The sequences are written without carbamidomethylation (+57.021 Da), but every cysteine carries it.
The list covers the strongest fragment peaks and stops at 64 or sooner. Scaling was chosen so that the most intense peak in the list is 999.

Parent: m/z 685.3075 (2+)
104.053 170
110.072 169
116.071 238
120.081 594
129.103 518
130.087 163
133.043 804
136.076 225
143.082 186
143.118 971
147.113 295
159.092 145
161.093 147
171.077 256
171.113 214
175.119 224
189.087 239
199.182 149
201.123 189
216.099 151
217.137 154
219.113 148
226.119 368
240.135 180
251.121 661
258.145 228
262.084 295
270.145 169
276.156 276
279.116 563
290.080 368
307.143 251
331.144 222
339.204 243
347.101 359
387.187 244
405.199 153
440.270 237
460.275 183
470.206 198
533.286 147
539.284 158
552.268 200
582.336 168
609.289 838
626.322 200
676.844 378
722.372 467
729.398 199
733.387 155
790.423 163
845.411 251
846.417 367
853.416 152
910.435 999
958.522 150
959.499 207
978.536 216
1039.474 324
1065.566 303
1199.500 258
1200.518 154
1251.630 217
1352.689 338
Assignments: immonium M 104.05; immonium F 120.08; y1-H2O 129.10; y1-NH3 130.09; immonium C(cam) 133.04; a2 143.12; y1 147.11; b2 171.11; y2-H2O 258.15; y2 276.16; b3 331.14; int CEG 347.10; y3-H2O 387.19; y3 405.20; y4 552.27; y5 609.29; y6 722.37; y7 853.42; y8 910.44; y9 1039.47; y10 1199.50
Matches: {"GICEGMIGFEEK": "99%"}
Chemical formula: C58H92N14O20S2; Monoisotopic mass: 1368.6054 Da; Matched intensity: 46%; Stretches of unproven order: G1-I2

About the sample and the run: The specimen is from Clostridioides difficile 630. Conditions of this sample: strain: 630; material: spores; extract: total spore proteins, urea 8 M. Digest: trypsin. Instrument used: Q Exactive HF. Fragmentation used: HCD.